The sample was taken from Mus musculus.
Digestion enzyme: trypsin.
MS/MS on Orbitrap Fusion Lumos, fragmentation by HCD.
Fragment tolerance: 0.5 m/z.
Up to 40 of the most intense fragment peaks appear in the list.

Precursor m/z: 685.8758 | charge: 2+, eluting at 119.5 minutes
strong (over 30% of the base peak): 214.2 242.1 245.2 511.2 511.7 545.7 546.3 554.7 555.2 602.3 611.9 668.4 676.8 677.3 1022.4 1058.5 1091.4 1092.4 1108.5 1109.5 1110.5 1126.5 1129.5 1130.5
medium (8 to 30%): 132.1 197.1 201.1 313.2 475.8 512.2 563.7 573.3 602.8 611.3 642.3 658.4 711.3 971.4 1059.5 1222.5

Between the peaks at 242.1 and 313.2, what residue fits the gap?
Taking the difference yields 71.1, in agreement with alanine (A), residue mass 71.0.

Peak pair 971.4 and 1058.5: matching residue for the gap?
The match is serine (S): gap 87.1, residue mass 87.0.

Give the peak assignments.
y1 +L 132.1
y2 +L 245.2
y7 711.3
y9 +FL 971.4
y10 +S 1058.5
y11 +A 1129.5
b2 +QL 242.1
b3 +A 313.2
b11 1126.5
b11++ 563.7
b6-H2O 642.3
b9-H2O++ 475.8
b10-NH3 1022.4
b11-H2O 1108.5
b11-NH3 1109.5
b12-NH3 1222.5
b12-H2O++ 611.3
a2 214.2
prec-H2O++ 676.8
y10 iso1 1059.5
b11-NH3 iso1 1110.5
y11 iso1 1130.5

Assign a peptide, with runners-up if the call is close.
QLASFLHGNASLL (almost certain)